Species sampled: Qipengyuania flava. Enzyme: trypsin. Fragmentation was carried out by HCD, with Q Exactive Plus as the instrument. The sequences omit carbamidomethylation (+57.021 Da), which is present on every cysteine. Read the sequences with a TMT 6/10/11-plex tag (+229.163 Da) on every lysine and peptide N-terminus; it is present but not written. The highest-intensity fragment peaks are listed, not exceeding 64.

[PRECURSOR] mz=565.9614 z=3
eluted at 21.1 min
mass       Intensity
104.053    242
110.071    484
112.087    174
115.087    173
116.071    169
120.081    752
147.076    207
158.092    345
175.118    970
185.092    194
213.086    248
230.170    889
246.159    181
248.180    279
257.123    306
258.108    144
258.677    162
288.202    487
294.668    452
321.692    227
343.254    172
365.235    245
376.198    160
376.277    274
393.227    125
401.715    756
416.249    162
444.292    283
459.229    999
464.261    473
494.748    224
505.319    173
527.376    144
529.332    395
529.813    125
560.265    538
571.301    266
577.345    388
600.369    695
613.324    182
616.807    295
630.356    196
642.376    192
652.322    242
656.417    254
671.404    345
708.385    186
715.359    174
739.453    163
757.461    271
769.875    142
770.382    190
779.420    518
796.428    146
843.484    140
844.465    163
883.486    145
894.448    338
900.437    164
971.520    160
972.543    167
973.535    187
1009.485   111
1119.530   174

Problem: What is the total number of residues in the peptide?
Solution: Its length is 13 residues.

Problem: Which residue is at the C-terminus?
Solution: That is arginine (R).

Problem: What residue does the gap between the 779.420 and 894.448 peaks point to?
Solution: Gap of 115.028 observed, consistent with residue mass 115.027 for aspartate (D).

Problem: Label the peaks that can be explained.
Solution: Imm-M (104.053) | Imm-R-NH3 (112.087) | Imm-F (120.081) | y1-NH3 (158.092) | y1 (175.118) | whole tag (230.170) | y2 (246.159) | b3++ (294.668) | y3-NH3 (376.198) | y3 (393.227) | b5++ (401.715) | b6++ (459.229) | y4 (464.261) | b7++ (494.748) | b8++ (560.265) | b3-NH3 (571.301) | y5 (577.345) | b9++ (616.807) | b10++ (652.322) | y6 (708.385) | y7 (779.420) | y8 (894.448) | y9 (1009.485) | b8 (1119.530)

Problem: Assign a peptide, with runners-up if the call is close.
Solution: SRDVDDAMIAFAR
Confidence in the match: 0.99